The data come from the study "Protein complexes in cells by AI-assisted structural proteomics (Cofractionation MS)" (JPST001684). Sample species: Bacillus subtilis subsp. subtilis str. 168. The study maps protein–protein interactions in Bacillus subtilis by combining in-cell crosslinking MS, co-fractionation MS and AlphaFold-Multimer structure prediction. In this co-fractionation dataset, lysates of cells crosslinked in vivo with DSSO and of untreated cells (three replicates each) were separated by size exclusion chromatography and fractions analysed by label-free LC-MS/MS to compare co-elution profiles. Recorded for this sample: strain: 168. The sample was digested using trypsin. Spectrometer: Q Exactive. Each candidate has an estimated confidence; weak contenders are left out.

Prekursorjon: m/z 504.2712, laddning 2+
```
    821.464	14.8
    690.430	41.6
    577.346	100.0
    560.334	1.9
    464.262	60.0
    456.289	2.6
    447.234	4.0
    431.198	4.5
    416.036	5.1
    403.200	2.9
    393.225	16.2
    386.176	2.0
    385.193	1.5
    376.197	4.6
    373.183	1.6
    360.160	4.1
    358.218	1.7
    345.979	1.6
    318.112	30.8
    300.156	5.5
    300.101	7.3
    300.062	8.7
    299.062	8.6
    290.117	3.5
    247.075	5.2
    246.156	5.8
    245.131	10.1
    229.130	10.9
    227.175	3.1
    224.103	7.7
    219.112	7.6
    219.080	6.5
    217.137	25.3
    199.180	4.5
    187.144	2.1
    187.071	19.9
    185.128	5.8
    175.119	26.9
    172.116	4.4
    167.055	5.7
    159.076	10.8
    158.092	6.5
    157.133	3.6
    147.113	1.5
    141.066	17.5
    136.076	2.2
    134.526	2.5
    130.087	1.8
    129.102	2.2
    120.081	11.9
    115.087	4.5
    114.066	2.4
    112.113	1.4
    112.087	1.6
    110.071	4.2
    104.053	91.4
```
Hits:
  ADMLLAFAR (99%)
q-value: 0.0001 | From protein: Putative adenine deaminase YerA (yerA, O34909) | Location: 478-486 | Residues whose order the peaks leave open: A1-D2
Ion assignments:
- 104.053: immonium M
- 112.087: immonium R-NH3
- 120.081: immonium F
- 157.133: internal LA-CO
- 158.092: y1-NH3+
- 159.076: a2+
- 175.119: y1+
- 185.128: internal LA
- 187.071: b2+
- 199.180: internal LL-CO
- 217.137: internal ML-CO
- 219.080: internal DM-CO
- 219.112: internal AF
- 227.175: internal LL
- 229.130: y2-NH3+
- 245.131: internal ML
- 246.156: y2+
- 247.075: internal DM
- 290.117: a3+
- 300.101: b3-H2O+
- 318.112: b3+
- 358.218: internal MLL
- 360.160: internal DML
- 376.197: y3-NH3+
- 393.225: y3+
- 403.200: a4+
- 431.198: b4+
- 447.234: y4-NH3+
- 464.262: y4+
- 577.346: y5+
- 690.430: y6+
- 821.464: y7+